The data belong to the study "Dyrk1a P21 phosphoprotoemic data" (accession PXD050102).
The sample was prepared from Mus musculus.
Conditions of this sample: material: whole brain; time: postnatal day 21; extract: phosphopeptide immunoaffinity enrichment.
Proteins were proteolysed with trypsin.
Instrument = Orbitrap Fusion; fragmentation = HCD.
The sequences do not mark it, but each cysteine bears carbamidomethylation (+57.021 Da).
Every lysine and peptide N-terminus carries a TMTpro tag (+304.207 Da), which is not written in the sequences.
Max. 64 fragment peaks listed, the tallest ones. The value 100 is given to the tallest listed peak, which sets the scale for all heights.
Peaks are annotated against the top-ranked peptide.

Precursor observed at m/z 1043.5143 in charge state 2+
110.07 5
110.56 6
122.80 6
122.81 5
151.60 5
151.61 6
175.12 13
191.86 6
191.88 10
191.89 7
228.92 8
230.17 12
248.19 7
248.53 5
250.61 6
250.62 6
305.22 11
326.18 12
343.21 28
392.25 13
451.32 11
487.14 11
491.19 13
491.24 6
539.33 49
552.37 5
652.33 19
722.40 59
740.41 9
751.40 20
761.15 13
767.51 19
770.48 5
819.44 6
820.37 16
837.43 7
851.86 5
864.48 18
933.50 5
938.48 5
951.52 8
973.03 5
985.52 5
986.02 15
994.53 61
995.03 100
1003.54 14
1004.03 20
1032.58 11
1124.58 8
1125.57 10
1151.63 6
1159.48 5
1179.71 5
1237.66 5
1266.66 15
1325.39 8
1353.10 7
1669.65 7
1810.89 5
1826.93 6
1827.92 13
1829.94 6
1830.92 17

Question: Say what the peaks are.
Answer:
  175.12 y1 +R
  343.21 y3 +PA
  539.33 y5 +PV
  820.37 y8 +GGS[+79.9663]
  392.25 b1 +S
  652.33 b3 +ME
  751.40 b4 +V
  864.48 b5 +L
  951.52 b6 +S
  1151.63 b8 +VT
  1266.66 b9 +D
  326.18 y3-NH3
  722.40 y8-H3PO4
  837.43 y9-H3PO4
  938.48 y10-H3PO4
  1124.58 y12-H3PO4
  1237.66 y13-H3PO4
  933.50 b6-H2O
  1032.58 b7-H2O
  994.53 precursor-H3PO4^2
  305.22 tag ion
  995.03 precursor-H3PO4^2 M+1
  1125.57 y12-H3PO4 M+1

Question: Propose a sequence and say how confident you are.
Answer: SMEVLSVTDGGS[+79.9663]PVPAR
Confidence: near certain

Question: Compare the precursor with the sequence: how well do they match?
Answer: Theory gives m/z 1043.5142; the error is then +0.1 ppm.

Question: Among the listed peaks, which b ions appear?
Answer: b1, b3, b4, b5, b6, b8 and b9.